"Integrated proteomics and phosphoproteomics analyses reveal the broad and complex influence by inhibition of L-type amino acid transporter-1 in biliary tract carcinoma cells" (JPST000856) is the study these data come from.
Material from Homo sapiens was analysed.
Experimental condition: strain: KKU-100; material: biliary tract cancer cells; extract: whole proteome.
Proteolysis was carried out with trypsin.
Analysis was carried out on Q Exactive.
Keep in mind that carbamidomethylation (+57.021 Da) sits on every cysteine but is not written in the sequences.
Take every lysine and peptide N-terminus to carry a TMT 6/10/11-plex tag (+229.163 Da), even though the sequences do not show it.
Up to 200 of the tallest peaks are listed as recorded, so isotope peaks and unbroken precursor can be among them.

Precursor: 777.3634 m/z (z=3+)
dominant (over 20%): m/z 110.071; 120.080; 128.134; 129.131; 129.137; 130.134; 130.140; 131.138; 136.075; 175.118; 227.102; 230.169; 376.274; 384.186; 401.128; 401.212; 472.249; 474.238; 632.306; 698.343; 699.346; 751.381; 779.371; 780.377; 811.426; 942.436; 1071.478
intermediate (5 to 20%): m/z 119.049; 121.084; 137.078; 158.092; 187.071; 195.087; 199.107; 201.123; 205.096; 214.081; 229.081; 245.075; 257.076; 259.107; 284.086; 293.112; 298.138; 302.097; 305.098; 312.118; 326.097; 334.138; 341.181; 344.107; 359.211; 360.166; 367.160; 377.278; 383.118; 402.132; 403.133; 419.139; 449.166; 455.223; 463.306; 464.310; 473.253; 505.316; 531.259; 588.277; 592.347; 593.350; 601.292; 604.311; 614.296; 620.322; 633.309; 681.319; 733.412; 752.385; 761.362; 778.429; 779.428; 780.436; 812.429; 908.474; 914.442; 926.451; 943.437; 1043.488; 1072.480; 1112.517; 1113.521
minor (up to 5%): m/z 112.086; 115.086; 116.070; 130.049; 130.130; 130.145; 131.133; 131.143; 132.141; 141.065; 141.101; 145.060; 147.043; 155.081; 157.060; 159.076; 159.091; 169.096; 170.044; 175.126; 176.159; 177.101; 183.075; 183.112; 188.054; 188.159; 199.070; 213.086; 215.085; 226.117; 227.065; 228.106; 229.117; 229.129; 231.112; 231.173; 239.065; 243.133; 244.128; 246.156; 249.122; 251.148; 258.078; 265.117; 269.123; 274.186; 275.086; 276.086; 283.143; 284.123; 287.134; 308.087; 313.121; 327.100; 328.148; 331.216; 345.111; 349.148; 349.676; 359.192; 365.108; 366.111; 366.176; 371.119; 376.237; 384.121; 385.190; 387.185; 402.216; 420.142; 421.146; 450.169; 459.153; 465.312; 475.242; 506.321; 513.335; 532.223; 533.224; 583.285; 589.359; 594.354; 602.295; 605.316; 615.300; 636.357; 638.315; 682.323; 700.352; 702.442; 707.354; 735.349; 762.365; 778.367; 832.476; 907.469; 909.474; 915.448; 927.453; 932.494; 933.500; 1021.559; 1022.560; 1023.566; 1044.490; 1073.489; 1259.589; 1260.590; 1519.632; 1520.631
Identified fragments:
120.080  imm(F)
698.343  y6
136.075  imm(Y)
779.371  b5
472.249  y4
632.306  b4
129.137  reporter
130.140  reporter
129.131  reporter
130.134  reporter
131.138  reporter
227.102  internal PE
175.118  y1
230.169  tag ion
1071.478  b7
384.186  y3-17
699.346  y6 isotope
128.134  reporter
942.436  b6
751.381  a5
780.377  b5 isotope
474.238  b2
401.212  y3
811.426  y7
604.311  a4
1072.480  b7 isotope
199.107  internal PE-28
614.296  b4-18
943.437  b6 isotope
914.442  a6
187.071  internal GE
302.097  internal GED
473.253  y4 isotope
601.292  y5
633.309  b4 isotope
531.259  b3
205.096  internal FG
298.138  internal PEA
359.211  b1
121.084  imm(F) isotope
752.385  a5 isotope
1043.488  a7
293.112  internal YE
926.451  y8
761.362  b5-18
812.429  y7 isotope
449.166  internal FGED
245.075  internal ED
1112.517  y10
455.223  y4-17
201.123  internal DI-28
158.092  y1-17
681.319  y6-17
137.078  imm(Y) isotope
1113.521  y10 isotope
334.138  internal EFG
284.086  internal GED-18
177.101  internal FG-28
249.122  internal TF
915.448  a6 isotope
331.216  a1
227.065  internal ED-18
605.316  a4 isotope
231.173  tag ion isotope
1044.490  a7 isotope
475.242  b2 isotope
112.086  imm(R-17)
402.216  y3 isotope
159.076  internal GT
265.117  internal YE-28
141.065  internal GT-18
287.134  y2-17
1073.489  b7 2nd isotope
927.453  y8 isotope
231.112  internal TF-18
228.106  internal PE isotope
682.323  y6-17 isotope
385.190  y3-17 isotope
602.295  y5 isotope
229.117  internal DI
349.676  y6^2+
130.130  reporter
169.096  internal AP
762.365  b5-18 isotope
615.300  b4-18 isotope
1259.589  y11
141.101  internal AP-28
1260.590  y11 isotope
1520.631  b11 isotope
700.352  y6 2nd isotope
450.169  internal FGED isotope
130.145  reporter
131.133  reporter
1519.632  b11
131.143  reporter
583.285  y5-18
132.141  reporter isotope
Likeliest peptide: EDGTFYEFGEDIPEAPER, probability 99%
Modified residues: only the fixed ones
Elemental formula: C101[13C]4H149N22[15N]O37
Error: +4.0 ppm
Intensity explained: 73%
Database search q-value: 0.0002
Organism: Homo sapiens
Measured neutral mass: 2329.068 Da